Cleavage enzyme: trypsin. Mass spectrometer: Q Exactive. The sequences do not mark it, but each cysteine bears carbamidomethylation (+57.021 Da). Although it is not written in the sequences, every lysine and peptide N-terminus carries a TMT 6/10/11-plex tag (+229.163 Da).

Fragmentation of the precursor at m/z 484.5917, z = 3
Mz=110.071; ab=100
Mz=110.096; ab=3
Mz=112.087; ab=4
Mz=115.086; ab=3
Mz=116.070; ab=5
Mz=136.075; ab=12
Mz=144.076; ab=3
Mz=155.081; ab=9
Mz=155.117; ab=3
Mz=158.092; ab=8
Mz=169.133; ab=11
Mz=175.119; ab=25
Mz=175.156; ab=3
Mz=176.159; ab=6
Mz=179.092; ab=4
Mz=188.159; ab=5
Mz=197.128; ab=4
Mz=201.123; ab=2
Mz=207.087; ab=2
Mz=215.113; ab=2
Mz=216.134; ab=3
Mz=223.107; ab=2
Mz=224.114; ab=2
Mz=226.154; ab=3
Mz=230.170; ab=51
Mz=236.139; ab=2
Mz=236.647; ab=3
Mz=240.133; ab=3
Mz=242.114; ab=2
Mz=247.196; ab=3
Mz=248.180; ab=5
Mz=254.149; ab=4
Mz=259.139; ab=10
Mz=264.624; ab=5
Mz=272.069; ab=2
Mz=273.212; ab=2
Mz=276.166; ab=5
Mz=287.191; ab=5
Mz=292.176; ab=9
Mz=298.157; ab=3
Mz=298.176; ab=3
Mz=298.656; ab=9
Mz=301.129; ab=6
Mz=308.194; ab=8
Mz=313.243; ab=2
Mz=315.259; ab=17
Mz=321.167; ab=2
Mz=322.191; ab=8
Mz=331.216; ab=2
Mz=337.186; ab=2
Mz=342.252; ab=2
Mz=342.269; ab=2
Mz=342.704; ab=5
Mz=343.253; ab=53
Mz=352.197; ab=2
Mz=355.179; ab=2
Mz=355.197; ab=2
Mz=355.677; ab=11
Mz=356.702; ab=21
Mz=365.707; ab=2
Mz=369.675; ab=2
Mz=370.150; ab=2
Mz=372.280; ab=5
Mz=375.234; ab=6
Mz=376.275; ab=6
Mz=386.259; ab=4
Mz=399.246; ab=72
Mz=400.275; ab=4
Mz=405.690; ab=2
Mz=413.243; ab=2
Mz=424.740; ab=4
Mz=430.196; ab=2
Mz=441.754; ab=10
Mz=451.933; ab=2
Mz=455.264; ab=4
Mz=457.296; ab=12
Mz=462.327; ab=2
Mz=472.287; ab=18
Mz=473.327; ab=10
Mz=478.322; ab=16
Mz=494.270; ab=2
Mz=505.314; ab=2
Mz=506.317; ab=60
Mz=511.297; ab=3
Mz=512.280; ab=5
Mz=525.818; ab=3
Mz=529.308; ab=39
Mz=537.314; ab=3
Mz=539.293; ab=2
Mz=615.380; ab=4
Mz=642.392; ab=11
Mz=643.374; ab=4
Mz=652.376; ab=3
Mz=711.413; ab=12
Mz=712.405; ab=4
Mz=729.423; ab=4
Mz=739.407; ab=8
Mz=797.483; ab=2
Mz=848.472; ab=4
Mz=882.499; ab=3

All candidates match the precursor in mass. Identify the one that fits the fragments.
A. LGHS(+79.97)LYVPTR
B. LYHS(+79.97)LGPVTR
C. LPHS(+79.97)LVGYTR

Pick B, LYHS(+79.97)LGPVTR. Number of matched b and y ions: 6 for A, 12 for B and 3 for C.

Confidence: almost certain, 99%
Assigned peaks: 175.119 [y1] | 276.166 [y2] | 375.234 [y3] | 472.287 [y4] | 236.647 [y4++] | 529.308 [y5] | 642.392 [y6] | 343.253 [b1] | 506.317 [b2] | 643.374 [b3] | 322.191 [b3++] | 405.690 [b4++] | 158.092 [y1-NH3] | 259.139 [y2-NH3] | 455.264 [y4-NH3] | 511.297 [y5-H2O] | 512.280 [y5-NH3] | 711.413 [y7-H3PO4] | 848.472 [y8-H3PO4] | 424.740 [y8-H3PO4++] | 356.702 [b4-H3PO4++] | 413.243 [b5-H3PO4++] | 882.499 [b6-H3PO4] | 441.754 [b6-H3PO4++] | 315.259 [a1] | 478.322 [a2] | 615.380 [a3] | 451.933 [parent-H3PO4+++] | 155.081 [int(GP)] | 169.133 [int(PV-CO)] | 197.128 [int(PV)] | 201.123 [int(VT)] | 254.149 [int(GPV)] | 298.176 [int(PVT)] | 301.129 [int(YH)] | 355.197 [int(GPVT)] | 110.071 [immonium H] | 112.087 [immonium R-NH3] | 136.075 [immonium Y] | 230.170 [whole tag]